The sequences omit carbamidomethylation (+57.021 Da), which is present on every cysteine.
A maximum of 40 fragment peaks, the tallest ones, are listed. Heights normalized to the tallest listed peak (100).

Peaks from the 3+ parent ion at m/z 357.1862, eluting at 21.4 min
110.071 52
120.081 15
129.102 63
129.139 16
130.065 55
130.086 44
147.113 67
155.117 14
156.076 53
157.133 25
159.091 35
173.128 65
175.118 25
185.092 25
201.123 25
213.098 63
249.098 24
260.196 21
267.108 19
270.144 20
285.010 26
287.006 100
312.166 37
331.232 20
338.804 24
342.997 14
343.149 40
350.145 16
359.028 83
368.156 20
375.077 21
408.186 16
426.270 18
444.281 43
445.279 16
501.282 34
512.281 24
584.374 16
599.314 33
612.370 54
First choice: TEHWANALK (prob. 0.99)
Formula: C48H72N14O14; Explained intensity: 26%; Bonds covered: 5 of 8; Protein: Probable reductase (Rv1869c, P95146); Residues whose order the peaks leave open: T1-H3, W4-A5
Fragment annotation: 110.071 (imm H); 129.102 (y(1)-H2O); 130.086 (y(1)-NH3); 147.113 (y(1)); 159.091 (imm W); 260.196 (y(2)); 331.232 (y(3)); 350.145 (b(3)-H2O); 368.156 (b(3)); 445.279 (y(4))

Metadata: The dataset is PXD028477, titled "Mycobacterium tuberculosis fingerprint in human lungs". Organisms in this study: Homo sapiens and Mycobacterium tuberculosis H37Rv. The protein sample was treated with trypsin for digestion. MS instrument: Q Exactive HF-X.